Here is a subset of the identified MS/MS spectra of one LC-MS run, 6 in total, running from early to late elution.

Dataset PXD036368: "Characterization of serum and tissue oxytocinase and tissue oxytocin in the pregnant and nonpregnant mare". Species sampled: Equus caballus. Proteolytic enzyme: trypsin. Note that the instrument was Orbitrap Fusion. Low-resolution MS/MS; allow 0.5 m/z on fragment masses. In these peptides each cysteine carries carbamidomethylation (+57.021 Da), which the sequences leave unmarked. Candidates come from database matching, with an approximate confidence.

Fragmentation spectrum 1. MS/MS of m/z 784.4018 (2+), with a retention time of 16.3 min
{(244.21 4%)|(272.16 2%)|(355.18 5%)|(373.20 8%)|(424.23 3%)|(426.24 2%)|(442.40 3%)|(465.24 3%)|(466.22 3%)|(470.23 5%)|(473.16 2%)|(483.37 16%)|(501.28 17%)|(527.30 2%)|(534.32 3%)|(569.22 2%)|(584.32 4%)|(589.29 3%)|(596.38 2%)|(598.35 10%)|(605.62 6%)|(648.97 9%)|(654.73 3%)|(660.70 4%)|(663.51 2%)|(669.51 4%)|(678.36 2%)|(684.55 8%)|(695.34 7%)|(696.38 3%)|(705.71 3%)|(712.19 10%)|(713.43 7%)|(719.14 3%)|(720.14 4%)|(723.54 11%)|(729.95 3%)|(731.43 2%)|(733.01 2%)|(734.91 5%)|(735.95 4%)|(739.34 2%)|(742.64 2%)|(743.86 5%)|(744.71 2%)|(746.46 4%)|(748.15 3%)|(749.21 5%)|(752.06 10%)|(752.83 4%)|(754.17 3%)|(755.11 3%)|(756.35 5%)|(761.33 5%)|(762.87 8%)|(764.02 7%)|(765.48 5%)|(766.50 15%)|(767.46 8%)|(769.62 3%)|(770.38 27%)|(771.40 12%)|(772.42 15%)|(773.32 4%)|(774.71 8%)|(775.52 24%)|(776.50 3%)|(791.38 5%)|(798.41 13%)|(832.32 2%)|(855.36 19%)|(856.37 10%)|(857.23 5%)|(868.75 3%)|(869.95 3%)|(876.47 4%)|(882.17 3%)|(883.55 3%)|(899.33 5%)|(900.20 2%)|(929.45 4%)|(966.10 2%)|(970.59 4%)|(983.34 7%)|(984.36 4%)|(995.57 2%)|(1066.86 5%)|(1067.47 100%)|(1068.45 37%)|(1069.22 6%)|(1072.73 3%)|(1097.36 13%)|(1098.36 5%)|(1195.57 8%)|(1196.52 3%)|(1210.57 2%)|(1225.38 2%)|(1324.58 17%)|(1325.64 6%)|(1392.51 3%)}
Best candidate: SLATQPAEPNSEVPK (prob. 0.99)
Fragment ions:
770.38 → y(7)
1067.47 → y(10)
1195.57 → y(11)
648.97 → y(12)^2+
272.16 → b(3)
373.20 → b(4)
501.28 → b(5)
598.35 → b(6)
798.41 → b(8)
1324.58 → b(13)
355.18 → b(4)-18
483.37 → b(5)-18
775.52 → precursor-18^2+
771.40 → y(7) isotope
1068.45 → y(10) isotope
1196.52 → y(11) isotope
1325.64 → b(13) isotope

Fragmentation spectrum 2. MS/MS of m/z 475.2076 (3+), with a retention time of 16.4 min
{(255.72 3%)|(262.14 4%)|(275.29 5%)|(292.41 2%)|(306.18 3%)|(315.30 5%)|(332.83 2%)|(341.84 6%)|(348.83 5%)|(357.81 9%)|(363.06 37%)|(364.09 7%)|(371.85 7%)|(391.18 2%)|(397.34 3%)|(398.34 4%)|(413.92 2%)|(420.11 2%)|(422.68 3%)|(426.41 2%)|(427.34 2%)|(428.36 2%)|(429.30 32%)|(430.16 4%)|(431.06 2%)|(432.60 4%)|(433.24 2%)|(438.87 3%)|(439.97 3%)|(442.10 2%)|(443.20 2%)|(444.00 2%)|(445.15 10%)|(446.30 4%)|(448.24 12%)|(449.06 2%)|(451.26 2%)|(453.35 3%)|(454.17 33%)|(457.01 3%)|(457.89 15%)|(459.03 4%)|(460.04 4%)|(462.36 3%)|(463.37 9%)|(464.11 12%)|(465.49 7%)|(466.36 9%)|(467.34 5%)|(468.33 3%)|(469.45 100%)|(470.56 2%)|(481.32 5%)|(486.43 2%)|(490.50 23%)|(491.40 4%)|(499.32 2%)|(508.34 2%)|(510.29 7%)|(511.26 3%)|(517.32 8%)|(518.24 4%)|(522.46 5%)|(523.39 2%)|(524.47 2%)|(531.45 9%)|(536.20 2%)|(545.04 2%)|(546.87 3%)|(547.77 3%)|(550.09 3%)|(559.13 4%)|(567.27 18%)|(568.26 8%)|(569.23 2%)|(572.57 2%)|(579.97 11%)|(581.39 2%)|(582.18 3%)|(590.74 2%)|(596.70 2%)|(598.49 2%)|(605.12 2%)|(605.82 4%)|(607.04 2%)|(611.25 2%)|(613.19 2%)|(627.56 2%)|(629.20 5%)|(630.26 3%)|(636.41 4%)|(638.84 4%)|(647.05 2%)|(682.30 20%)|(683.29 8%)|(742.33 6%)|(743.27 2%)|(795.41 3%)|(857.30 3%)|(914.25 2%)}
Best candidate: M[+15.9949]CHPSIDGFTSR (prob. 0.99)
Fragment ions:
262.14 → y(2)
363.06 → y(3)
510.29 → y(4)
567.27 → y(5)
682.30 → y(6)
795.41 → y(7)
490.50 → y(9)^2+
445.15 → b(3)
629.20 → b(5)
742.33 → b(6)
857.30 → b(7)
429.30 → b(7)^2+
457.89 → b(8)^2+
531.45 → b(9)^2+
611.25 → b(5)-18
469.45 → precursor-18^3+
364.09 → y(3) isotope
446.30 → b(3) isotope
511.26 → y(4) isotope
568.26 → y(5) isotope
683.29 → y(6) isotope
743.27 → b(6) isotope

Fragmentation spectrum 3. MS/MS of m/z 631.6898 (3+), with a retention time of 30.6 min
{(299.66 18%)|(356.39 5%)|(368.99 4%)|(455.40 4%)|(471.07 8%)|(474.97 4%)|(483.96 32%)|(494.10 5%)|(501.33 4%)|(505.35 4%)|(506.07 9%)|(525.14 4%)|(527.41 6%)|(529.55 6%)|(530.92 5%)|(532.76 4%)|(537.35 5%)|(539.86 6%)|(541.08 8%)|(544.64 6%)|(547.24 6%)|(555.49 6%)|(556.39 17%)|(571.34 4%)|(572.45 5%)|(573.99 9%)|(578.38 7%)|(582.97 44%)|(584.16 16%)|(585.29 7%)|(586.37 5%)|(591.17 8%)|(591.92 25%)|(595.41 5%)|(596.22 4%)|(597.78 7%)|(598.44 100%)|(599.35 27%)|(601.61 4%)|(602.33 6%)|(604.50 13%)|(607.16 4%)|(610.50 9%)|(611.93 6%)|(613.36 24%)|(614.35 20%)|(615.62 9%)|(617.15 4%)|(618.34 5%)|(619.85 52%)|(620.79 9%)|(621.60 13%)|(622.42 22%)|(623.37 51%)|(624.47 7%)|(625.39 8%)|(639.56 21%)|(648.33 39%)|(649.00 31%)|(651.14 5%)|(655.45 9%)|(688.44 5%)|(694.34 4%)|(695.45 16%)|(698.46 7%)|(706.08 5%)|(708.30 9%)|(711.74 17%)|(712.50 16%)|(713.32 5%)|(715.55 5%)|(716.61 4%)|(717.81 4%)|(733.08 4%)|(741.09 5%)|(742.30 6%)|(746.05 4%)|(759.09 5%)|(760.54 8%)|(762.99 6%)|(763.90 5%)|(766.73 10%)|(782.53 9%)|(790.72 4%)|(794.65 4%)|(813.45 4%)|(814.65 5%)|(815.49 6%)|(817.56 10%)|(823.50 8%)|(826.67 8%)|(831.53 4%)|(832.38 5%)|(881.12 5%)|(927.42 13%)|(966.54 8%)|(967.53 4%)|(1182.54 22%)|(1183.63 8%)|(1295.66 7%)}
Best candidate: IQTQLQTNPSAIPVINR (prob. 0.99)
Fragment ions:
501.33 → y(4)
598.44 → y(5)
299.66 → y(5)^2+
782.53 → y(7)
966.54 → y(9)
483.96 → y(9)^2+
655.45 → y(12)^2+
826.67 → y(15)^2+
471.07 → b(4)
813.45 → b(7)
927.42 → b(8)
1182.54 → b(11)
1295.66 → b(12)
648.33 → b(12)^2+
817.56 → y(15)-18^2+
695.45 → b(6)-17
582.97 → b(11)-18^2+
639.56 → b(12)-18^2+
556.39 → b(10)^2+ or a(5)
711.74 → y(13)^2+ or y(6)
599.35 → y(5) isotope
967.53 → y(9) isotope
1183.63 → b(11) isotope

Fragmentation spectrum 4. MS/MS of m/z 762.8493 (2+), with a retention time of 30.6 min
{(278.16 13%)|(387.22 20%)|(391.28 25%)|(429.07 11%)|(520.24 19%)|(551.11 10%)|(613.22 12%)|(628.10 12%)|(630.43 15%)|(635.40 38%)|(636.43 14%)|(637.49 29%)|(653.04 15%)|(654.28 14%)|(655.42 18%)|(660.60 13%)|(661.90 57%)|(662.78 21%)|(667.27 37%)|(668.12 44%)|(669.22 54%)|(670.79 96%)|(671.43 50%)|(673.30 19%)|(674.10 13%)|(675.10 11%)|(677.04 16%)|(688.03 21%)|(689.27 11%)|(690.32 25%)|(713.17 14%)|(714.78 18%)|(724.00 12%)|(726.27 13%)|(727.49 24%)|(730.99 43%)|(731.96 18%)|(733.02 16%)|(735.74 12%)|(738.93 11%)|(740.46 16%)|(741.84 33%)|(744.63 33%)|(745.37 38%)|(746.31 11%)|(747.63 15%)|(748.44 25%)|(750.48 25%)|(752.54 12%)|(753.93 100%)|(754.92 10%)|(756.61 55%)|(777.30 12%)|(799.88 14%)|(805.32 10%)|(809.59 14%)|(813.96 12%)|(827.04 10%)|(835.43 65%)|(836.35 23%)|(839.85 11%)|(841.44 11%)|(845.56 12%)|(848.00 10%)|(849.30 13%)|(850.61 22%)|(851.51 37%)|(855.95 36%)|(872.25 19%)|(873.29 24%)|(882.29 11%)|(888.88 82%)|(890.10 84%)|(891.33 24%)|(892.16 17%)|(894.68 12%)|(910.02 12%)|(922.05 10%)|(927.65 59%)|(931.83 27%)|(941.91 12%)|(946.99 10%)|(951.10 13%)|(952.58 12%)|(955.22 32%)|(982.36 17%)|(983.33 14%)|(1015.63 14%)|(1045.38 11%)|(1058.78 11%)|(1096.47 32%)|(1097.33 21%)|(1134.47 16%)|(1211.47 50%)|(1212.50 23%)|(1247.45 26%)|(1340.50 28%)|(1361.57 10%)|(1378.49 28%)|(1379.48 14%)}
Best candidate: ALEDNM[+15.9949]SLDEIMK (prob. 0.99)
Fragment ions:
278.16 → y(2)
391.28 → y(3)
520.24 → y(4)
635.40 → y(5)
748.44 → y(6)
835.43 → y(7)
982.36 → y(8)
1096.47 → y(9)
1211.47 → y(10)
1340.50 → y(11)
670.79 → y(11)^2+
727.49 → y(12)^2+
429.07 → b(4)
690.32 → b(6)
777.30 → b(7)
890.10 → b(8)
1134.47 → b(10)
1247.45 → b(11)
1378.49 → b(12)
673.30 → b(6)-17
872.25 → b(8)-18
873.29 → b(8)-17
1361.57 → b(12)-17
753.93 → precursor-18^2+
636.43 → y(5) isotope
836.35 → y(7) isotope
1097.33 → y(9) isotope
1212.50 → y(10) isotope
1379.48 → b(12) isotope

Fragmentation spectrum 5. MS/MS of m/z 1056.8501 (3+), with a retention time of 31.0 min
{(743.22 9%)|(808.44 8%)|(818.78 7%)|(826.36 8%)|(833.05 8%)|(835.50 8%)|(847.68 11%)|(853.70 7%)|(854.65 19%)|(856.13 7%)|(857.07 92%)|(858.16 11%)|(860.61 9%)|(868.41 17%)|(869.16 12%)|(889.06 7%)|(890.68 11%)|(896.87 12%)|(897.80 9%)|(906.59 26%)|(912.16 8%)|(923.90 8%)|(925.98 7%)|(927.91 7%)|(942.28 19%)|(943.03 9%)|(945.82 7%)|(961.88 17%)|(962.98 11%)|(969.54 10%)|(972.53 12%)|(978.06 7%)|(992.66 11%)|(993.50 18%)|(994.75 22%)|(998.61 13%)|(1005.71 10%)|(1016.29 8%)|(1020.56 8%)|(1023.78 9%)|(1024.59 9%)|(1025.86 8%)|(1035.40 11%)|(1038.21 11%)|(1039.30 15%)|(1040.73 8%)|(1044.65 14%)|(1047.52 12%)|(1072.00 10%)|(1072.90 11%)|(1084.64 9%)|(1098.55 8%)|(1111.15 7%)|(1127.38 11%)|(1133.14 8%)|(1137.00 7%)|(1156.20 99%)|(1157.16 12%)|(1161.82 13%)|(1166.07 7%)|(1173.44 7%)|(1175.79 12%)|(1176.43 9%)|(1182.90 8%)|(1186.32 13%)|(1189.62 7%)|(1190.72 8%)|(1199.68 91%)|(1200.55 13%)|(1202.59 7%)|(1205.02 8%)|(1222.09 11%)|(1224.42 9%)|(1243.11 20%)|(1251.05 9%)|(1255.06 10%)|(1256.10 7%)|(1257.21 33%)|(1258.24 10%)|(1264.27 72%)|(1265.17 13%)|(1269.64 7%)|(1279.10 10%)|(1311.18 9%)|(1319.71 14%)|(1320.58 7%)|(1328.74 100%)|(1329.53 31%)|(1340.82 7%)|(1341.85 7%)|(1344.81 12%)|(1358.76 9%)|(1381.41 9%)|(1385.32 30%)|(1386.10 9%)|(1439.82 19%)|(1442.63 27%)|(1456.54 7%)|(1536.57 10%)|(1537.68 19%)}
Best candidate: VSVNLEESPAFLAVPGEKEQGSHCISGNGR (prob. 0.90)
Fragment ions:
1044.65 → y(10)
808.44 → y(15)^2+
857.07 → y(16)^2+
906.59 → y(17)^2+
1072.00 → y(20)^2+
1156.20 → y(22)^2+
1199.68 → y(23)^2+
1264.27 → y(24)^2+
1328.74 → y(25)^2+
1385.32 → y(26)^2+
1173.44 → b(11)
1269.64 → b(12)-17
998.61 → y(19)^2+ or a(10)

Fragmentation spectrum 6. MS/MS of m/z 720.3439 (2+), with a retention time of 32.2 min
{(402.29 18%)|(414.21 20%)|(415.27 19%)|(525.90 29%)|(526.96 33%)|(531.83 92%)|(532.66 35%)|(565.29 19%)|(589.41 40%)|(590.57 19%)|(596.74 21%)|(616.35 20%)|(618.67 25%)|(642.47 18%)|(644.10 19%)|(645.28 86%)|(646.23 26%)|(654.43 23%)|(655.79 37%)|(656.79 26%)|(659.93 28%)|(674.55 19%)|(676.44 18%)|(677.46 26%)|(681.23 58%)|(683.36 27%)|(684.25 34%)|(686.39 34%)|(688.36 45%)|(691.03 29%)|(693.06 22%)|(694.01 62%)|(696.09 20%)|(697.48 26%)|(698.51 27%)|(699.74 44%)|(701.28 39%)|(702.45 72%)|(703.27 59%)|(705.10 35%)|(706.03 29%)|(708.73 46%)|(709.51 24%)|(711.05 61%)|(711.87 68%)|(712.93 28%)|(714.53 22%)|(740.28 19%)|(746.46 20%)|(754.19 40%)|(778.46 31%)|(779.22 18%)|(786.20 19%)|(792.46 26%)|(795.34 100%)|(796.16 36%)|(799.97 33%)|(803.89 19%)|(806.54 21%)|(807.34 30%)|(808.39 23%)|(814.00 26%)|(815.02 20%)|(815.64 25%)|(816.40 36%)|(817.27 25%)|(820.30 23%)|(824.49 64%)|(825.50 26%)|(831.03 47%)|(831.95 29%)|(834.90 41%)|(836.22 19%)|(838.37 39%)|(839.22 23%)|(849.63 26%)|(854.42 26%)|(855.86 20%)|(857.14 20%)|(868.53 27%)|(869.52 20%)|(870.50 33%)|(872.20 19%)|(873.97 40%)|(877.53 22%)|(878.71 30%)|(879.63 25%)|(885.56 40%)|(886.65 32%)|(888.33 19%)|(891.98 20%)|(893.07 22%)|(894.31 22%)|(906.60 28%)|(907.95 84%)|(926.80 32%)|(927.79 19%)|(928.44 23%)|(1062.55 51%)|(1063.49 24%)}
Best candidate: DFDPAVTEYVQR (prob. 0.99)
Fragment ions:
402.29 → y(3)
565.29 → y(4)
795.34 → y(6)
1062.55 → y(9)
531.83 → y(9)^2+
589.41 → y(10)^2+
645.28 → b(6)
746.46 → b(7)
646.23 → b(6) isotope
796.16 → y(6) isotope
1063.49 → y(9) isotope